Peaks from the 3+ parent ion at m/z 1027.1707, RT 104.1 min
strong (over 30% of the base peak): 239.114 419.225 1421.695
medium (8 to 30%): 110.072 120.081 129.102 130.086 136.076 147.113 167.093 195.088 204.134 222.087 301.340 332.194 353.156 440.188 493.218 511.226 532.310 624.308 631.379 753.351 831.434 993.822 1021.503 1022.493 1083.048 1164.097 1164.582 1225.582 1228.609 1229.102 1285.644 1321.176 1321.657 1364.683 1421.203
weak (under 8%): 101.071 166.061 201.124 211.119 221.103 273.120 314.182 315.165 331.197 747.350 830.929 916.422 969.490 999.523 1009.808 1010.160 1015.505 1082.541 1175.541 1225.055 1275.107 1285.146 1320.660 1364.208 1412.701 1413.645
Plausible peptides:
  THNSALEYNIFEGMECRGSPLVVISQGK - 99%
Modifications: none
Monoisotopic mass: 3078.4903 Da
Mass error: -0.0 ppm
Share of listed intensity explained: 67%
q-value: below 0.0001
Source protein: Dihydropyrimidinase-related protein 2 (Dpysl2, O08553)
Residues whose order the peaks leave open: T1-H2, N9-E12, G13-L21
Fragment ions: y1 +K 147.113; y2 +G 204.134; y3 +Q 332.194; y4 +S 419.225; y5 +I 532.310; y6 +V 631.379; y16++ 830.929; y20++ 1082.541; y22++ +EY 1228.609; y23++ +L 1285.146; y24++ +A 1320.660; y26++ +NS 1421.203; b2 +TH 239.114; b3 +N 353.156; b4 +S 440.188; b5 +A 511.226; b6 +L 624.308; b7 +E 753.351; b8 +Y 916.422; b21++ 1175.541; b22++ +V 1225.055; y1-H2O 129.102; y1-NH3 130.086; y3-H2O 314.182; y3-NH3 315.165; y26-NH3++ 1412.701; b2-H2O 221.103; b5-H2O 493.218; a2 211.119; precursor-NH3+++ 1021.503; internal IS 201.124; internal NSA 273.120; immonium Q 101.071; immonium H 110.072; immonium F 120.081; immonium Y 136.076; y16++ 13C 831.434; y20++ 13C 1083.048; y22++ 13C 1229.102; y23++ 13C 1285.644

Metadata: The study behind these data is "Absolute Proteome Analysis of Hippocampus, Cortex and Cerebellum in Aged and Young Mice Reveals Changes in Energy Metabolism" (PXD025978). The specimen is from Mus musculus. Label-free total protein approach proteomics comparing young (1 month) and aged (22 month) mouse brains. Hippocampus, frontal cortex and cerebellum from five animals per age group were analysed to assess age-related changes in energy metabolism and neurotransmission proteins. Sample details: strain: C57BL/10J; extract: SDS lysate, MED FASP LysC and trypsin digest. Protease: trypsin. The fragmentation method was HCD, and the measurements were made on Q Exactive HF.